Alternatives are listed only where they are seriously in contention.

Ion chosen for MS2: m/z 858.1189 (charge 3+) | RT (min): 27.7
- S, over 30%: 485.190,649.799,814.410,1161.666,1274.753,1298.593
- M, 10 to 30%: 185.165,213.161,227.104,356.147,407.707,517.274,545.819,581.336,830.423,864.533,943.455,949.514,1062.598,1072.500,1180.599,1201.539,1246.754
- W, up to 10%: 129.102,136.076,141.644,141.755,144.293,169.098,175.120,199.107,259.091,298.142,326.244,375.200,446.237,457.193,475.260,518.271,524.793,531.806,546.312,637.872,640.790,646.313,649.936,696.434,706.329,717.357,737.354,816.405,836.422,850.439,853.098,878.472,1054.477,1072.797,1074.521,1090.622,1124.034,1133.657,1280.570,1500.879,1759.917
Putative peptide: LVLVDRPAPEALPEEEPAEAAAER, 99%
PTMs: none
Calculated mass: 2571.3180 Da
Precursor error: +6.5 ppm
Intensity explained: 83%
Bonds covered: 18 of 23
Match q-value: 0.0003
Source protein: NADH-quinone oxidoreductase subunit I (SAMN02745219_02984, A0A1M6KW33)
Observed mass: 2571.335 Da
Ion assignments: int(PA) (169.098), y1 (175.120), a2 (185.165), int(PE-CO) (199.107), b2 (213.161), int(PE) (227.104), int(EE) (259.091), int(APE) (298.142), b3 (326.244), int(PEE) (356.147), y3 (375.200), y8^2+ (407.707), y4 (446.237), int(PEEE) (485.190), y5 (517.274), b10^2+ (545.819), b11^2+ (581.336), b12^2+ (637.872), y12-H2O^2+ (640.790), y6 (646.313), y12^2+ (649.799), b6 (696.434), y7 (717.357), y8 (814.410), b8 (864.533), y9 (943.455), y10-H2O (1054.477), y10 (1072.500), y20^2+ (1074.521), b10 (1090.622), b11 (1161.666), y22^2+ (1180.599), y11 (1201.539), a12 (1246.754), b12 (1274.753), y12-H2O (1280.570), y12 (1298.593)

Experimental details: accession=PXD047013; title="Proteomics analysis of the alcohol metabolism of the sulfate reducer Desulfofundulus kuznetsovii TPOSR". Source species: Desulfofundulus sp. TPOSR. The proteins underwent trypsin digestion. The mass spectrometer used was Orbitrap Exploris 480, with HCD as the fragmentation method.